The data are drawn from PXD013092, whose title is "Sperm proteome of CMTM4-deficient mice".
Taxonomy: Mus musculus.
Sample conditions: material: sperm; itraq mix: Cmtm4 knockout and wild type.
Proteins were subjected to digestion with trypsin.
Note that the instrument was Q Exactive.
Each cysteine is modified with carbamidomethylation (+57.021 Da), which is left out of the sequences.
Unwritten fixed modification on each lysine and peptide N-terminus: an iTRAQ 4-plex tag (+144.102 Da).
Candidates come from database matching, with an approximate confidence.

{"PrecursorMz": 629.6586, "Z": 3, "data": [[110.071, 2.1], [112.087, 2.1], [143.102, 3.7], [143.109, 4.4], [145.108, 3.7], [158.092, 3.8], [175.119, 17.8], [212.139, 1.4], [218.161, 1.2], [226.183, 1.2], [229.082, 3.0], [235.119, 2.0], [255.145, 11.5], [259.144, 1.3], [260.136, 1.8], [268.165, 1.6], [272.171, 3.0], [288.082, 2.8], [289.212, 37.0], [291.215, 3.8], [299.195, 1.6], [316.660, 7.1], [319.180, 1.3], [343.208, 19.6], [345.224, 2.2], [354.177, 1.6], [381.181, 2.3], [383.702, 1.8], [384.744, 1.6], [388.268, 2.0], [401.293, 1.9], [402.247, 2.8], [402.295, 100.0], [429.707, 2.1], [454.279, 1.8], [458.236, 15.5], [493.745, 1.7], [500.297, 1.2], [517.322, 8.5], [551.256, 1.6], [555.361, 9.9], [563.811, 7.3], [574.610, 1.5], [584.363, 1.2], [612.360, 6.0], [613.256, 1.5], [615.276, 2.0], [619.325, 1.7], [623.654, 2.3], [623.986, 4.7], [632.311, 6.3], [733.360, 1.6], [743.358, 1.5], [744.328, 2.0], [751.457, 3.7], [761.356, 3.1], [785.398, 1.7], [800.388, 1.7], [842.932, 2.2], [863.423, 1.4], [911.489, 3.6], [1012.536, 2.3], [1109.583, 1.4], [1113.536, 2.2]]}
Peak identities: 112.087: immonium R-NH3, 145.108: tag ion, 158.092: y1-NH3, 175.119: y1, 218.161: a1, 259.144: b3^2, 268.165: int. PLG, 316.660: b4^2, 345.224: y3, 381.181: b5^2, 384.744: y7^2, 429.707: b6^2, 555.361: y5, 563.811: y10^2, 619.325: y11-H2O^2, 623.654: precursor-H2O^3, 623.986: precursor-NH3^3, 632.311: b4, 733.360: a5, 743.358: y13^2, 744.328: b5-NH3, 751.457: y7-NH3, 761.356: b5, 800.388: b13^2, 911.489: y8-NH3, 1012.536: y9-NH3, 1109.583: y10-NH3
Rank 1: TRDDEPTCGRPLGIR [99%]
Mods: only the fixed ones
Calculated monoisotopic mass: 1885.9550 Da
Error: -0.6 ppm
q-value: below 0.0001
Species: Mus musculus
Precursor neutral mass: 1885.954 Da